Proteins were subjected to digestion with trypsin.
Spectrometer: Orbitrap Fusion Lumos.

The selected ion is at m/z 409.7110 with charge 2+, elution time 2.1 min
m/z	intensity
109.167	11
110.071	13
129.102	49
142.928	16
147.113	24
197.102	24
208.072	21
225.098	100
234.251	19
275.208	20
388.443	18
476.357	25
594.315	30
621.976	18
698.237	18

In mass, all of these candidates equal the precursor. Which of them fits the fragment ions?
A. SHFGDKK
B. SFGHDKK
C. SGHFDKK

Best fit: A
Looking at matched b and y ions, we get 4 for A, 2 for B and 2 for C.

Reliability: 0.95
Fragment assignments:
| m/z | ion |
|---|---|
| 110.07 | Imm-H |
| 129.10 | y1-H2O |
| 147.11 | y1 |
| 197.10 | a2 |
| 225.10 | b2 |
| 275.21 | y2 |
| 594.32 | y5 |